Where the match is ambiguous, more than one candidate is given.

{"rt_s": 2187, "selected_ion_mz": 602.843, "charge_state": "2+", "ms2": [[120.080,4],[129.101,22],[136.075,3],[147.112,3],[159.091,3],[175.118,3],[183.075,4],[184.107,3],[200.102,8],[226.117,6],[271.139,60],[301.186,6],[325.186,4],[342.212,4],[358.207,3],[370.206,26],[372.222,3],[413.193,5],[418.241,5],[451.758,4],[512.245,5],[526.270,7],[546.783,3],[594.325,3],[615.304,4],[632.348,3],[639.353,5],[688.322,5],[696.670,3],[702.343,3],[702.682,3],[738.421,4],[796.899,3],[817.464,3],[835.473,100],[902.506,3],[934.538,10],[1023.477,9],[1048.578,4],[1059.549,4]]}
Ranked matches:
* (cam)-VNVPVIGGHAGK (highly likely)
Modified residues: carbamidomethylation on the N-terminus; Intensity explained: 70%; Bonds covered: 7 of 11; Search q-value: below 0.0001; Stretches of unproven order: G7-G11
Fragment assignments:
147.11  y1 +K
526.27  y6
639.35  y7 +I
738.42  y8 +V
835.47  y9 +P
418.24  y9 2+
934.54  y10 +V
1048.58  y11 +N
271.14  b2 +(cam)-VN
370.21  b3 +V
129.10  a1
342.21  a3
594.33  p-NH3 2+

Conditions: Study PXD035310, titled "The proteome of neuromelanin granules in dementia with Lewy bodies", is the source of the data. This one is from Homo sapiens. Protease: trypsin. Instrument and fragmentation method: Orbitrap Fusion Lumos, HCD.